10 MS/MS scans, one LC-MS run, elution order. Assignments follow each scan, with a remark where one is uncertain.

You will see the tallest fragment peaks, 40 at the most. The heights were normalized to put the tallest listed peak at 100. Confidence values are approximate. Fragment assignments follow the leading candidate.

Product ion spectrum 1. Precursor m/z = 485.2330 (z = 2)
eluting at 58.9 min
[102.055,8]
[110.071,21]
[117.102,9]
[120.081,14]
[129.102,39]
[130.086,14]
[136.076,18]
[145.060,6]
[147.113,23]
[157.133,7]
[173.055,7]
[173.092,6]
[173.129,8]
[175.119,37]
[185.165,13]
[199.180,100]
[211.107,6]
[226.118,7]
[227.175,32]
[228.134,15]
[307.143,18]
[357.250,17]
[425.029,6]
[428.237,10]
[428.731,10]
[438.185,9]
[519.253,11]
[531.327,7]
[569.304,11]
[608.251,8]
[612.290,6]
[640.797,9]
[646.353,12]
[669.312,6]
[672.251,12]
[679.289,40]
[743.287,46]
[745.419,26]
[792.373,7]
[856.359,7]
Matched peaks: y1-H2O (129.102) | y1-NH3 (130.086) | y1 (147.113) | a2 (199.180) | b2 (227.175) | y2 (307.143) | y3 (438.185) | y5-CH4SO (608.251) | y5 (672.251) | y6-CH4SO (679.289) | y6 (743.287) | y7-CH4SO (792.373)
Hits:
#1 LLASM[+15.9949]MC[+57.0215]K: good
Modified residues: oxidation on M5 and carbamidomethylation on C7; Elemental formula: C39H72N10O12S3; Error: +2.2 ppm; Share of listed intensity explained: 52%; Backbone bonds with an ion: 5 of 7; From protein: Phosphoribosyl pyrophosphate synthase-associated protein 2 (PRPSAP2, O60256)

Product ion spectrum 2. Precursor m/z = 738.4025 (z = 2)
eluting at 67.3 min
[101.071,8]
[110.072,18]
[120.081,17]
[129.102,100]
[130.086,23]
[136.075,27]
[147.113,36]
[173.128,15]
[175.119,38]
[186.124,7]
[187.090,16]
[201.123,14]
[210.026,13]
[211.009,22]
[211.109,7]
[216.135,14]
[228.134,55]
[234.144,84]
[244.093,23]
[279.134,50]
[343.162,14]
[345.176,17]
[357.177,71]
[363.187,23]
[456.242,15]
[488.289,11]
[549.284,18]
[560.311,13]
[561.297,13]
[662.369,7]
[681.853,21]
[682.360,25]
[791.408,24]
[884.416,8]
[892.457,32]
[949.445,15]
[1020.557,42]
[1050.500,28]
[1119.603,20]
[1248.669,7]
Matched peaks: y1-H2O (129.102) | y1-NH3 (130.086) | y1 (147.113) | IS-CO internal (173.128) | IS internal (201.123) | b2-NH3 (211.109) | y2-H2O (216.135) | b2 (228.134) | y2 (234.144) | NE internal (244.093) | NEV internal (343.162) | y3-H2O (345.176) | b3 (357.177) | y3 (363.187) | b4 (456.242) | y5 (549.284) | y10²⁺ (560.311) | y6 (662.369) | y12²⁺ (681.853) | y12²⁺ isotope (682.360) | y7 (791.408) | y8 (892.457) | y9 (1020.557) | y11 (1248.669)
Hits:
#1 INEVKTEISVESK: firm
Modified residues: none; Elemental formula: C63H110N16O24; Error: +1.7 ppm; Share of listed intensity explained: 69%; Backbone bonds with an ion: 11 of 12; From protein: Twinfilin-2 (TWF2, Q6IBS0)

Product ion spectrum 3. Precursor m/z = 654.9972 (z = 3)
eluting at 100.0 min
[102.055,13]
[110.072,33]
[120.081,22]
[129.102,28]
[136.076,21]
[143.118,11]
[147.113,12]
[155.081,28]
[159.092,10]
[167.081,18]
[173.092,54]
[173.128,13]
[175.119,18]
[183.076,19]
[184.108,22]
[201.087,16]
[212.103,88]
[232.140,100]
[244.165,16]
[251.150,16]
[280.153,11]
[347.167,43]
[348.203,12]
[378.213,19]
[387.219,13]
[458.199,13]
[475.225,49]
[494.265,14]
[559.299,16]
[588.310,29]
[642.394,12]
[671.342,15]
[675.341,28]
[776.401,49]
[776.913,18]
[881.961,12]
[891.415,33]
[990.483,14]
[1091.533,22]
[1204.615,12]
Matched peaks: a1 (102.055) | imm H (110.072) | a2 (173.092) | y1 (175.119) | b2-H2O (183.076) | PN-CO internal (184.108) | b2 (201.087) | PN internal (212.103) | y2 (232.140) | IH internal (251.150) | y3 (347.167) | PIH internal (348.203) | y4-NH3 (458.199) | y4 (475.225) | PNPIH internal (559.299) | y5 (588.310) | y12²⁺ (671.342) | y6 (675.341) | y16²⁺ (881.961) | y8 (891.415) | y9 (990.483) | y10 (1091.533) | y11 (1204.615)
Hits:
#1 EAPNPIHLTVDTSLQN[+0.9840]GR: good
Modified residues: deamidation on N16; Elemental formula: C83H135N25O30; Error: -5.5 ppm; Share of listed intensity explained: 68%; Backbone bonds with an ion: 12 of 17; From protein: Eukaryotic translation initiation factor 3 subunit F (EIF3F, O00303)

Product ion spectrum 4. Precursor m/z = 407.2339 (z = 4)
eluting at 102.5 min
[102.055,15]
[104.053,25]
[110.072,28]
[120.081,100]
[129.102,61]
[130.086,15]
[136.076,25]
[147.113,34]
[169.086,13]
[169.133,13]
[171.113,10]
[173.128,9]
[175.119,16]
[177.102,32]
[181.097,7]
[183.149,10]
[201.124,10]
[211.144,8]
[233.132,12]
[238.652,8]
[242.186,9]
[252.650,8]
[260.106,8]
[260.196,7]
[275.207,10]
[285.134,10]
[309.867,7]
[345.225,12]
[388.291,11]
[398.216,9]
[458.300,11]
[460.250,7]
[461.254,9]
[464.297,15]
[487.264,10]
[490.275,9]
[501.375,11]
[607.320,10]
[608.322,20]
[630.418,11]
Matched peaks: imm E (102.055) | imm M (104.053) | imm H (110.072) | y1-H2O (129.102) | y1-NH3 (130.086) | y1 (147.113) | y2 (275.207) | y8³⁺ (309.867) | y3 (388.291) | y8²⁺ (464.297) | y4 (501.375) | y5 (630.418)
Hits:
#1 MLLGHM[+15.9949]PTVELLKK: fair
#2 M[+15.9949]LLGHMPTVELLKK: speculative
The site of the modification is ambiguous.
From protein: PCI domain-containing protein 2 (PCID2, Q5JVF3)

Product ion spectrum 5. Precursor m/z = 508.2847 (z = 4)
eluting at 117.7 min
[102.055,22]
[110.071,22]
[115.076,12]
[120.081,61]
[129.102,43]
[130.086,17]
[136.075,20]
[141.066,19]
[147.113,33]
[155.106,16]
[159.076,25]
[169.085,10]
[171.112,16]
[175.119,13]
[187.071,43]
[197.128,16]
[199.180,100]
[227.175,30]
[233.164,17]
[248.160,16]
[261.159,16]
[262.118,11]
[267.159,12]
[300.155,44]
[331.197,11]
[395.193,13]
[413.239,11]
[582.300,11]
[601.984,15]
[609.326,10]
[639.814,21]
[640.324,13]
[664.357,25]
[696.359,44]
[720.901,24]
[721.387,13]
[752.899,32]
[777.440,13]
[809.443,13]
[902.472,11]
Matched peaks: imm E (102.055) | imm H (110.071) | imm F (120.081) | y1-H2O (129.102) | y1-NH3 (130.086) | y1 (147.113) | GE-CO internal (159.076) | LG internal (171.112) | GE internal (187.071) | a2 (199.180) | b2 (227.175) | y2 (248.160) | NF internal (262.118) | LGE internal (300.155) | y3-CH4SO (331.197) | y3 (395.193) | b4 (413.239) | y9²⁺ (582.300) | y15³⁺ (601.984) | y5 (609.326) | y10²⁺ (639.814) | y11-CH4SO²⁺ (664.357) | y11²⁺ (696.359) | y12-CH4SO²⁺ (720.901) | y12²⁺ (752.899) | y13-CH4SO²⁺ (777.440) | y13²⁺ (809.443) | y15²⁺ (902.472)
Hits:
#1 LLGELLLDRHNFTIM[+15.9949]TK: firm
Modified residues: oxidation on M15; Elemental formula: C91H152N24O26S; Error: +3.3 ppm; Share of listed intensity explained: 81%; Backbone bonds with an ion: 10 of 16; From protein: Calcium-binding protein 39 (CAB39, Q9Y376)

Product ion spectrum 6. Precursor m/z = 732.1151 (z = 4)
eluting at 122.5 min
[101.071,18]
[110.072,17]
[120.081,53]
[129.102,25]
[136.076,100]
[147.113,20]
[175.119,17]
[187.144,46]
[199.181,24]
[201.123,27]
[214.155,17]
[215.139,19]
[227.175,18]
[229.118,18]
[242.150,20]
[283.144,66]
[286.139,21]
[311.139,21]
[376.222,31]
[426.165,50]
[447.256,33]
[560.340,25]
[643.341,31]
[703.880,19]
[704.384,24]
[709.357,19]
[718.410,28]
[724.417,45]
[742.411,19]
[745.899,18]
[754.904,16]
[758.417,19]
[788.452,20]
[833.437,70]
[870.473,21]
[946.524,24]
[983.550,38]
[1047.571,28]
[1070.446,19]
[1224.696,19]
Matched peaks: imm Q (101.071) | imm F (120.081) | y1-H2O (129.102) | imm Y (136.076) | y1 (147.113) | TI-CO internal (187.144) | VT internal (201.123) | TI internal (215.139) | DL internal (229.118) | a2 (283.144) | DLG internal (286.139) | b2 (311.139) | y3 (376.222) | b3 (426.165) | y4 (447.256) | y5 (560.340) | b6 (709.357) | y7 (718.410) | y8 (833.437) | y9 (946.524) | y10 (1047.571)
Hits:
#1 YFDLGLPNRDQTDDQVTIDSALATQK via the M+1 peak: good
Modified residues: none; Elemental formula: C126H198N34O46; Share of listed intensity explained: 64%; Backbone bonds with an ion: 11 of 25; From protein: Isocitrate dehydrogenase [NADP], mitochondrial (IDH2, P48735)

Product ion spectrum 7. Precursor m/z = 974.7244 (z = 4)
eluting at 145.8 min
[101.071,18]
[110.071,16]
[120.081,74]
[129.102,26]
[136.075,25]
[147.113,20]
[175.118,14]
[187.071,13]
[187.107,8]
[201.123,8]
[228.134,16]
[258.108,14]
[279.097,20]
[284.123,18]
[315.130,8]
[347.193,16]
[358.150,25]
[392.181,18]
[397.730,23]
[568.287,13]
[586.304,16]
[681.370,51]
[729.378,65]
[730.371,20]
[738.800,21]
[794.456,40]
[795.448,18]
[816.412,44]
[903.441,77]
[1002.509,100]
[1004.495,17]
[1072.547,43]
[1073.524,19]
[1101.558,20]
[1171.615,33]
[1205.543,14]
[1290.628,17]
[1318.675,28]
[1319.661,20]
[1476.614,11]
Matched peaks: imm Q (101.071) | imm H (110.071) | imm F (120.081) | y1-H2O (129.102) | imm Y (136.075) | y1 (147.113) | DA internal (187.071) | VS internal (187.107) | QV internal (228.134) | EQ internal (258.108) | YD internal (279.097) | PDA internal (284.123) | QDA internal (315.130) | y3 (347.193) | b3 (358.150) | IYD internal (392.181) | b7²⁺ (397.730) | b5 (568.287) | b10²⁺ (586.304) | b6 (681.370) | y7 (729.378) | b7 (794.456) | y8 (816.412) | y9 (903.441) | y10 (1002.509) | b9 (1072.547) | b10 (1171.615) | b11 (1318.675)
Hits:
#1 HGYPLIIYDVFPDAC[+57.0215]KEFQDAGEQVVSSPADVAEK via the M+1 peak: good
Modified residues: carbamidomethylation on C15; Elemental formula: C175H260N42O57S; Share of listed intensity explained: 81%; Backbone bonds with an ion: 13 of 34; From protein: 3-hydroxyisobutyrate dehydrogenase, mitochondrial (HIBADH, P31937)

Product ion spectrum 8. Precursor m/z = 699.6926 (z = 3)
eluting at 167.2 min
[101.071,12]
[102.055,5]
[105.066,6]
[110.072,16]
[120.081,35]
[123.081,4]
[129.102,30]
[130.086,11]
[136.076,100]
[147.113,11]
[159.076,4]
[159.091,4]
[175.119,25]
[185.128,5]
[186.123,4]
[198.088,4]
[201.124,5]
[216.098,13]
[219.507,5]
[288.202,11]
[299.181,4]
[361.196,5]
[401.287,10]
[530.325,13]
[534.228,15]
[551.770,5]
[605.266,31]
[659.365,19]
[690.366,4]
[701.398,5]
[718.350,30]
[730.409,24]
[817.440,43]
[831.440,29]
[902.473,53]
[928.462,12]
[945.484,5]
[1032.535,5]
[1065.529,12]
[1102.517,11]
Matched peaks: imm Q (101.071) | imm E (102.055) | imm H (110.072) | imm Y (136.076) | SA internal (159.076) | y1 (175.119) | AI internal (185.128) | SQ-H2O internal (198.088) | SQ internal (216.098) | y2 (288.202) | y3 (401.287) | y4 (530.325) | b5 (534.228) | b6 (605.266) | y5 (659.365) | y12²⁺ (690.366) | b7 (718.350) | y6 (730.409) | y7 (817.440) | b8 (831.440) | b9 (902.473) | y8-NH3 (928.462) | y8 (945.484) | y9 (1032.535) | b10 (1065.529)
Hits:
#1 [-17.0265]-QDAVHAILAYSQSAEELLR: firm
Modified residues: cyclisation to pyroglutamate on the N-terminus; Elemental formula: C92H145N25O31; Error: +1.0 ppm; Share of listed intensity explained: 78%; Backbone bonds with an ion: 14 of 18; From protein: Uncharacterized protein C3orf38 (C3orf38, Q5JPI3)

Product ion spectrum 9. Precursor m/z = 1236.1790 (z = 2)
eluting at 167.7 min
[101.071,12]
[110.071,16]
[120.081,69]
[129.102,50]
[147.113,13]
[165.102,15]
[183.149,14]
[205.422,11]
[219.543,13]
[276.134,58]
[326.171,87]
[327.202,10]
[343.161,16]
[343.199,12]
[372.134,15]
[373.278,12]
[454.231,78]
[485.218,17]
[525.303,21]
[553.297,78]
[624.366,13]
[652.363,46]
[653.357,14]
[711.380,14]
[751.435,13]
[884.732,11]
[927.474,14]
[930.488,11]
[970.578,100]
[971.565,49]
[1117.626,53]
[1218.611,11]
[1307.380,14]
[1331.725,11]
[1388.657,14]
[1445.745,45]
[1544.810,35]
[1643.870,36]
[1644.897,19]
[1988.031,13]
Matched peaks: imm Q (101.071) | imm F (120.081) | y1-H2O (129.102) | y1 (147.113) | b2 (276.134) | PLD internal (326.171) | QVV internal (327.202) | DQV internal (343.161) | PNC[+57.0215] internal (372.134) | y3 (373.278) | QPLD internal (454.231) | PNC[+57.0215]I internal (485.218) | PLDQV internal (553.297) | PLDQVV internal (652.363) | y8 (970.578)
Hits:
#1 FQPLDQVVVDNVFPNC[+57.0215]ILLLK: good
Modified residues: carbamidomethylation on C16; Elemental formula: C115H183N27O31S; Error: +5.7 ppm; Share of listed intensity explained: 57%; Backbone bonds with an ion: 4 of 20; From protein: Ribonuclease H2 subunit B (RNASEH2B, Q5TBB1)

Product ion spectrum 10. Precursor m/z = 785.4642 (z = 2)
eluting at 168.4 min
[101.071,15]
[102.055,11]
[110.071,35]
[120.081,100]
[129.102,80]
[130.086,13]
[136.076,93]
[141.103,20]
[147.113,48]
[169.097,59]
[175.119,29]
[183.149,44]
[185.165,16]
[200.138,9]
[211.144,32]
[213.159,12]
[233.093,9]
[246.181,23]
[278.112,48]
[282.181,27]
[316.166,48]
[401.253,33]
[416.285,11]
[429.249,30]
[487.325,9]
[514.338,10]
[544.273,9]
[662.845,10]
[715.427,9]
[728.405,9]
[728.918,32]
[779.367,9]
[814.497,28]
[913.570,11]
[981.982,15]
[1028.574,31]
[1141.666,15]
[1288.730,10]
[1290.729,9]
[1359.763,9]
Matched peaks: imm F (120.081) | y1-H2O (129.102) | y1-NH3 (130.086) | PA-CO internal (141.103) | y1 (147.113) | PA internal (169.097) | a2 (183.149) | LV-CO internal (185.165) | b2 (211.144) | LV internal (213.159) | y2 (246.181) | b3 (282.181) | PAF internal (316.166) | a4 (401.253) | y4 (416.285) | b4 (429.249) | y5 (487.325) | PAFLN[+0.9840] internal (544.273) | y7 (715.427) | y14²⁺ (728.918) | y8 (814.497) | y9 (913.570) | y11 (1141.666) | y12 (1288.730) | y13 (1359.763)
Hits:
#1 IPAFLN[+0.9840]VVDIAGLVK: firm
Modified residues: deamidation on N6; Elemental formula: C75H124N16O20; Error: -2.5 ppm; Share of listed intensity explained: 68%; Backbone bonds with an ion: 11 of 14; From protein: Obg-like ATPase 1 (OLA1, Q9NTK5)

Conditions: Species: Homo sapiens. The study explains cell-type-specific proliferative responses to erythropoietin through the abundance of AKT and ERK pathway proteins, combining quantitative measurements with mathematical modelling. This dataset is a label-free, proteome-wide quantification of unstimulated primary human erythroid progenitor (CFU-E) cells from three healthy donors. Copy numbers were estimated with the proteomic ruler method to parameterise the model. Experimental condition: strain: primary erythroid progenitor (CFU-E) cells; material: whole cell lysate; clinical group: healthy donor; treatment: unstimulated, growth factor deprived; method: label-free LC-MS/MS, Q Exactive. Enzymatic digestion was performed using trypsin. The technique used to fragment the peptides was HCD.